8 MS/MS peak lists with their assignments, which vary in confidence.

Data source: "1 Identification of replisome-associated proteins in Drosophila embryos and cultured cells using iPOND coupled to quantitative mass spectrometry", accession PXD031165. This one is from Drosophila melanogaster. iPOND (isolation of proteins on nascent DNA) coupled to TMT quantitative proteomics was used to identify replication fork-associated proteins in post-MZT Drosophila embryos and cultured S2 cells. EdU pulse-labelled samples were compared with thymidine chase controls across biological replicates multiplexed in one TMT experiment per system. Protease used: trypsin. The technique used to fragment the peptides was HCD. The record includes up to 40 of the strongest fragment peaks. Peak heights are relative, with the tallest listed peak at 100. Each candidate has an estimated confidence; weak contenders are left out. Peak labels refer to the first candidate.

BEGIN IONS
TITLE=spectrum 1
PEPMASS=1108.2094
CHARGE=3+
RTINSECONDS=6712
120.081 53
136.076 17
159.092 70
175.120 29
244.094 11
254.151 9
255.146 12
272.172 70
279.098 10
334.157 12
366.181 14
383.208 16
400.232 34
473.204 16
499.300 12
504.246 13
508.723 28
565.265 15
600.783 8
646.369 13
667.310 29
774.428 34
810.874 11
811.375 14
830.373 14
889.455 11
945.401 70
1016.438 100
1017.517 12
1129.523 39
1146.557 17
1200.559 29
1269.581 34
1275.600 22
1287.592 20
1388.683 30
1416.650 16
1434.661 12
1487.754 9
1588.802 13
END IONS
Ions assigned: 1016.438 (b6); 945.401 (b5); 272.172 (y2); 159.092 (imm. W); 120.081 (imm. F); 1129.523 (b7); 1269.581 (b9-18); 400.232 (y3); 774.428 (y6); 1388.683 (y11); 175.120 (y1); 667.310 (b3); 1200.559 (b8); 1275.600 (y10); 1287.592 (b9); 1146.557 (y9); 136.076 (imm. Y); 383.208 (y3-17); 1416.650 (b10-18); 565.265 (y9-17(2+)); 830.373 (b4); 646.369 (y5); 1588.802 (y13); 504.246 (b2); 255.146 (y2-17); 1434.661 (b10); 499.300 (y4); 1017.517 (y8); 334.157 (internal FW); 244.094 (internal QD); 889.455 (y7); 279.098 (internal YD); 1487.754 (y12)
Ranked matches: {"[TMT6plex]-C[Carbamidomethyl]NYYDALASFWLTVIEEQDQFVQPR as its M+1 isotope": "near certain"}
Calculated mass: 3320.6015 Da; Intensity explained: 90%; From protein: Viking, isoform A (vkg, Q9VMV5)

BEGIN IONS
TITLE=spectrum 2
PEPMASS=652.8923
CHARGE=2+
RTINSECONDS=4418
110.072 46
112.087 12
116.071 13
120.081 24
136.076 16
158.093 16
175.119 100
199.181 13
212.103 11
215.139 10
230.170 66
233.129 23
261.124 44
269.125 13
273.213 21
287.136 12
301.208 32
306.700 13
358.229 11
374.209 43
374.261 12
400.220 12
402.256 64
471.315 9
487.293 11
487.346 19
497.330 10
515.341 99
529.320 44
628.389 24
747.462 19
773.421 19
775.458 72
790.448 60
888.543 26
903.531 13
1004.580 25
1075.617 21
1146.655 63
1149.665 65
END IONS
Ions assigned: 175.119 (y1); 515.341 (b3); 775.458 (b5); 230.170 (intact tag); 402.256 (b2); 790.448 (y6); 261.124 (internal PY); 374.209 (internal IPY); 301.208 (b1); 888.543 (b6); 1004.580 (y8); 233.129 (internal PY-28); 273.213 (a1); 773.421 (y6-17); 747.462 (a5); 487.346 (a3); 136.076 (imm. Y); 158.093 (y1-17); 903.531 (y7); 374.261 (a2); 400.220 (y3-17); 287.136 (y2-17); 112.087 (imm. R-17); 487.293 (internal IPYL); 215.139 (internal TI); 497.330 (b3-18)
Ranked matches: {"[TMT6plex]-ATIPYLLER": "near certain"}
Calculated mass: 1303.7703 Da; Intensity explained: 70%

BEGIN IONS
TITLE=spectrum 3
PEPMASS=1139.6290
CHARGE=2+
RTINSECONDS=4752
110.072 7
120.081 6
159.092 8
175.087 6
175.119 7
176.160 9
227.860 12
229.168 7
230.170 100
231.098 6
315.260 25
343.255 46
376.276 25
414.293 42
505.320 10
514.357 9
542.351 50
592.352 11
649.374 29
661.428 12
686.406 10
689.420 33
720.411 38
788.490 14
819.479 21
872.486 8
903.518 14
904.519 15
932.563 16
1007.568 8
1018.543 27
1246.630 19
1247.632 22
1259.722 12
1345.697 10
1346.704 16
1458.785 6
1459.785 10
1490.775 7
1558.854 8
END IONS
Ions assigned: 230.170 (intact tag); 542.351 (b3); 343.255 (b1); 414.293 (b2); 720.411 (y5); 689.420 (b4); 649.374 (y4); 1018.543 (b7); 315.260 (a1); 376.276 (y1); 1247.632 (b10 iso1); 819.479 (y6); 1246.630 (b10); 1346.704 (b11 iso1); 932.563 (y7); 904.519 (b6 iso1); 788.490 (b5); 903.518 (b6); 1259.722 (y11); 661.428 (a4); 592.352 (y3); 505.320 (y2); 1459.785 (b12 iso1); 1345.697 (b11); 514.357 (a3); 120.081 (imm. F); 1458.785 (b12)
Ranked matches: {"[TMT6plex]-LAQFVDDGGNVLVAGSEK[TMT6plex] as its M+1 isotope": "near certain"}
Calculated mass: 2276.2418 Da; Intensity explained: 86%; From protein: Dolichyl-diphosphooligosaccharide--protein glycosyltransferase 48 kDa subunit (Ost48, Q24319)

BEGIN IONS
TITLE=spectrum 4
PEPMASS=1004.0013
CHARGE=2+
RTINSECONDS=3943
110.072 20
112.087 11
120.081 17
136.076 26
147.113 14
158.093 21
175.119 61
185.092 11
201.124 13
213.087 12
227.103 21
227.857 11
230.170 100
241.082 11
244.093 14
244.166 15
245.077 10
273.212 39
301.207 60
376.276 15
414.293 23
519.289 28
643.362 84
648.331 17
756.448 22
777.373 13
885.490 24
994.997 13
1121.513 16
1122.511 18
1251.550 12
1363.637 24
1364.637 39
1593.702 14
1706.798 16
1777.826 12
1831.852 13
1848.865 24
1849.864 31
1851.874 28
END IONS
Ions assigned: 230.170 (intact tag); 643.362 (b4); 175.119 (y1); 301.207 (b1); 273.212 (a1); 1364.637 (y12 iso1); 519.289 (y5); 885.490 (b6); 1363.637 (y12); 414.293 (b2); 756.448 (b5); 158.093 (y1-17); 1122.511 (y10 iso1); 648.331 (y6); 1121.513 (y10); 244.093 (internal NE); 201.124 (internal SL); 777.373 (y7); 112.087 (imm. R-17)
Ranked matches: {"[TMT6plex]-ALNDLETNEEESLGSR as its M+1 isotope": "near certain"}
Calculated mass: 2004.9803 Da; Intensity explained: 65%; From protein: Oxysterol-binding protein (Osbp, O18397)

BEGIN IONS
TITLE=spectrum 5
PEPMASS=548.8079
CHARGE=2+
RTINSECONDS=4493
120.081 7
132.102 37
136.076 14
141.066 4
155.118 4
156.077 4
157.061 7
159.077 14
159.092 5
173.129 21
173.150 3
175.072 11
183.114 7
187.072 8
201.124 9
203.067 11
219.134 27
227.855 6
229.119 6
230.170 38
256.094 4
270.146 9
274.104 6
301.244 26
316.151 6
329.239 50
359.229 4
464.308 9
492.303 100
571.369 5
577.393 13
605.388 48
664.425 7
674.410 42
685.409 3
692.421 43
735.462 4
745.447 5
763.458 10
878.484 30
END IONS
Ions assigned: 492.303 (b2); 329.239 (b1); 605.388 (b3); 692.421 (b4); 674.410 (b4-18); 230.170 (intact tag); 132.102 (y1); 878.484 (b6); 219.134 (y2); 301.244 (a1); 136.076 (imm. Y); 159.077 (internal SA); 577.393 (a3); 203.067 (internal DS); 175.072 (internal DS-28); 763.458 (b5); 201.124 (y2-18); 464.308 (a2); 187.072 (internal AD); 664.425 (a4); 274.104 (internal SAD); 316.151 (y3-18); 745.447 (b5-18); 256.094 (internal SAD-18); 141.066 (internal SA-18); 735.462 (a5)
Ranked matches: {"[TMT6plex]-VYLSADSL": "near certain"}
Calculated mass: 1095.6015 Da; Intensity explained: 86%; From protein: Prohibitin (Phb2, A8DYI6)

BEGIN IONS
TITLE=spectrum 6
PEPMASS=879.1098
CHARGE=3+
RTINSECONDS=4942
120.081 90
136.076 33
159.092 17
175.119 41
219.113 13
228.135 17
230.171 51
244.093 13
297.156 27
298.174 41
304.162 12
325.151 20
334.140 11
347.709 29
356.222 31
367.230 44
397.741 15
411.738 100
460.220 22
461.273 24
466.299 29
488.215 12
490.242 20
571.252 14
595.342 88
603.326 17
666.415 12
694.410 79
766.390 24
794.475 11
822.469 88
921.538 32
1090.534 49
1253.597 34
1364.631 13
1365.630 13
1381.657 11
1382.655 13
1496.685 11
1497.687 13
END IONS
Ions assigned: 411.738 (b5(2+)); 120.081 (imm. F); 595.342 (b3); 822.469 (b5); 694.410 (b4); 230.171 (intact tag); 1090.534 (y9); 367.230 (b1); 298.174 (b3(2+)); 175.119 (y1); 1253.597 (y10); 136.076 (imm. Y); 921.538 (b6); 466.299 (b2); 347.709 (b4(2+)); 766.390 (y5); 461.273 (b6(2+)); 490.242 (y3); 325.151 (internal GD[Dehydrated]AV); 228.135 (internal VQ); 159.092 (imm. W); 603.326 (y4); 1382.655 (y11 iso1); 1497.687 (y12 iso1); 244.093 (internal DQ); 1365.630 (y11-17 iso1); 1364.631 (y11-17); 219.113 (internal FA); 304.162 (y2); 666.415 (a4); 794.475 (a5); 1496.685 (y12); 334.140 (internal FAD); 1381.657 (y11)
Ranked matches: {"[TMT6plex]-HVEVQVFADQYGD[Dehydrated]AVYLWER": "very likely"}
Calculated mass: 2634.3070 Da; Intensity explained: 90%; From protein: GM14617p (Mccc1, Q9V9T5)

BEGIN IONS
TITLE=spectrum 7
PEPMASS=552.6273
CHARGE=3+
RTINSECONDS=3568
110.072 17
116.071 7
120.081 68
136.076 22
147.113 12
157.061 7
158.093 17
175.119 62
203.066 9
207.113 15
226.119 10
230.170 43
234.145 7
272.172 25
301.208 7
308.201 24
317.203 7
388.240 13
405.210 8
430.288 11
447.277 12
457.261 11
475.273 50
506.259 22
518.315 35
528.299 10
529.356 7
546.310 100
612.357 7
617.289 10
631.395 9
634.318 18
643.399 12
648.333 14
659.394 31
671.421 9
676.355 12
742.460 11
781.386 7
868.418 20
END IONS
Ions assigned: 546.310 (b4); 120.081 (imm. F); 175.119 (y1); 475.273 (b3); 230.170 (intact tag); 518.315 (a4); 659.394 (b5); 506.259 (y4); 868.418 (y7); 634.318 (y5); 158.093 (y1-17); 388.240 (b2); 447.277 (a3); 457.261 (b3-18); 528.299 (b4-18); 617.289 (y5-17); 631.395 (a5); 405.210 (y3); 781.386 (y6); 301.208 (b1)
Ranked matches: {"[TMT6plex]-ASSALQSFQTTER as its M+1 isotope": "near certain"}
Calculated mass: 1653.8525 Da; Intensity explained: 69%; From protein: RNA-binding protein 42 (Dmel\CG2931, Q9VND7)

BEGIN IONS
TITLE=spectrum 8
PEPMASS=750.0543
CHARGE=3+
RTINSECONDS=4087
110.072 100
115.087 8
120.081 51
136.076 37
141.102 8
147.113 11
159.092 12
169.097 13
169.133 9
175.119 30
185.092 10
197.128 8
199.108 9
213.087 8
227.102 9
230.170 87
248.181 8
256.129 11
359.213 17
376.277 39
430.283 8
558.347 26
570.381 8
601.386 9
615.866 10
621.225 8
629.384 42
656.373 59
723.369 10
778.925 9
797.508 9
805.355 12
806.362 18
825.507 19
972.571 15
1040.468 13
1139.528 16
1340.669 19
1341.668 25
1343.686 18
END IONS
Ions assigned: 110.072 (imm. H); 230.170 (intact tag); 656.373 (y6); 120.081 (imm. F); 629.384 (b4); 175.119 (y1); 558.347 (b3); 825.507 (b6); 1139.528 (y11); 972.571 (b7); 169.097 (internal AP); 1040.468 (y10); 185.092 (internal DP-28); 227.102 (internal PE); 169.133 (internal PV-28); 601.386 (a4); 199.108 (internal PE-28); 797.508 (a6); 141.102 (internal AP-28); 197.128 (internal PV); 430.283 (b2); 213.087 (internal DP)
Ranked matches: {"[TMT6plex]-SIQAPVFHVN[Ammonia-loss]GDDPEALAR": "likely"}